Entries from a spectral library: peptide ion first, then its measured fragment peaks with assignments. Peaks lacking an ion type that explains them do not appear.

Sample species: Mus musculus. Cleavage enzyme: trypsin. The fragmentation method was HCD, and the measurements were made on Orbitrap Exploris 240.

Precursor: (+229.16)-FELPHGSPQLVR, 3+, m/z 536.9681
619.356 | 999 "b3"; 506.274 | 918 "b2"; 110.070 | 573 "immonium H"; 756.424 | 499 "y7"; 230.166 | 372 "tag ion"; 175.116 | 316 "y1"; 612.373 | 261 "y5"; 120.079 | 203 "immonium F"
893.479 | 176 "y8"; 591.361 | 154 "a3"; 226.115 | 146 "internal-PQ"; 478.279 | 137 "a2"; 377.233 | 134 "b1"; 427.235 | 103 "b5(2+)"; 990.529 | 93 "y9"; 699.398 | 90 "y6"
339.198 | 85 "internal-PQL"; 499.261 | 75 "b7(2+)"; 235.115 | 72 "internal-PH"; 716.408 | 67 "b4"; 158.090 | 58 "y1-17"; 447.246 | 53 "y8(2+)"; 456.247 | 48 "b6(2+) isotope"; 112.086 | 45 "immonium R-17"
595.347 | 44 "y5-17"; 455.746 | 44 "b6(2+)"; 438.265 | 41 "internal-PQLV"; 207.121 | 40 "internal-PH-28"; 257.156 | 39 "y2-17"; 349.238 | 37 "a1"; 738.413 | 34 "y7-18"; 167.091 | 31 "internal-HG-28"
515.324 | 31 "y4"; 876.462 | 28 "y8-17"; 739.404 | 28 "y7-17"; 195.085 | 27 "internal-HG"; 387.265 | 26 "y3"
ID confidence: 0.99

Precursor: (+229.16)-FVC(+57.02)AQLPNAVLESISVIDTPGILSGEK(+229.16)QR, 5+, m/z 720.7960
657.379 | 999 "y10(2+)"; 835.420 | 960 "b5"; 283.136 | 700 "internal-PNA"; 948.500 | 596 "b6"; 707.902 | 545 "y11(2+)"; 636.325 | 465 "b3"; 212.099 | 431 "internal-PN"; 821.956 | 425 "y13(2+)"
707.364 | 385 "b4"; 476.299 | 353 "b2"; 382.203 | 291 "internal-PNAV"; 765.916 | 280 "y12(2+) isotope"; 377.232 | 214 "b1"; 933.514 | 210 "y6"; 1313.754 | 197 "y10"; 608.853 | 190 "y9(2+)"
915.006 | 185 "y15(2+)"; 765.414 | 181 "y12(2+)"; 807.426 | 154 "a5"; 1047.604 | 153 "y7 isotope"; 1046.596 | 151 "y7"; 133.041 | 151 "immonium C(cam)"; 756.412 | 137 "y12-18(2+)"; 175.117 | 135 "y1"
230.166 | 113 "tag ion"; 120.079 | 108 "immonium F"; 495.286 | 98 "internal-PNAVL"; 906.491 | 97 "y15-17(2+)"
ID confidence: 0.99